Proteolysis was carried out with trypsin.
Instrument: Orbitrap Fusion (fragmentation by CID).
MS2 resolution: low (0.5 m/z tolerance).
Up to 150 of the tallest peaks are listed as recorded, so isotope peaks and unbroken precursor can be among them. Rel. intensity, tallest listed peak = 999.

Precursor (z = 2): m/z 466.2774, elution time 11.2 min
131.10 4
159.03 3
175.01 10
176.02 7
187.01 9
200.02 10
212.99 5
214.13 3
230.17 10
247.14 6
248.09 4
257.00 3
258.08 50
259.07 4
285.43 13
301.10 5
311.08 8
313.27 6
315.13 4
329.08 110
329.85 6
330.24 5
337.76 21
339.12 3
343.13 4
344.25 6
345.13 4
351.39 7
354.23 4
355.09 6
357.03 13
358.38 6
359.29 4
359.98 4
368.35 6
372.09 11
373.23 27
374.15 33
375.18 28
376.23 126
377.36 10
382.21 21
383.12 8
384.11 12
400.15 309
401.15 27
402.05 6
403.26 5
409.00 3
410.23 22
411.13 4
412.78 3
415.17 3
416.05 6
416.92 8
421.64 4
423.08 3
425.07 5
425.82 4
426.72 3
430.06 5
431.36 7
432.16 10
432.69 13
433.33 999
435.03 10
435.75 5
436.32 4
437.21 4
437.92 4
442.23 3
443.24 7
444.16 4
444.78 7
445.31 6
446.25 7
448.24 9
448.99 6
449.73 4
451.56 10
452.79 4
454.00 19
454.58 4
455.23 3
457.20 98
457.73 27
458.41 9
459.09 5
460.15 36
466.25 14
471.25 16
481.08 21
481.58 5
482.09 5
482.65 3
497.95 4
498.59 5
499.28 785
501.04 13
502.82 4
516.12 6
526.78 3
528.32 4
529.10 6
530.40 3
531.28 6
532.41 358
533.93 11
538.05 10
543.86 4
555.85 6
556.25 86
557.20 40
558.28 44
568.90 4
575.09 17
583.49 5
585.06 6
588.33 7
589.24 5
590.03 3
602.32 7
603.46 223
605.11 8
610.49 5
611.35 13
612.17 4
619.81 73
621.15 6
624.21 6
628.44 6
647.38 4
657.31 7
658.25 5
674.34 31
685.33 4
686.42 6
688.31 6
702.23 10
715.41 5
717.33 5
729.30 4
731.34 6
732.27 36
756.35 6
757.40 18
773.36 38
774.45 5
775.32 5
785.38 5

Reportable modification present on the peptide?
Yes. What should be reported: a TMT 6/10/11-plex tag on K8.

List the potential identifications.
- DAAAAVGK(+229.16) - high

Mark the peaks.
m/z 258.08: b3
m/z 329.08: b4
m/z 337.76: y5^2
m/z 373.23: y6^2
m/z 376.23: y1
m/z 377.36: y1 13C
m/z 382.21: b5-H2O
m/z 400.15: b5
m/z 401.15: b5 13C
m/z 433.33: y2
m/z 457.20: parent-H2O^2
m/z 481.08: b6-H2O
m/z 499.28: b6
m/z 532.41: y3
m/z 556.25: b7
m/z 557.20: b7 13C
m/z 603.46: y4
m/z 674.34: y5

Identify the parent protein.
Large ribosomal subunit protein uL18 (rplR, P0C020), residues 69 to 76.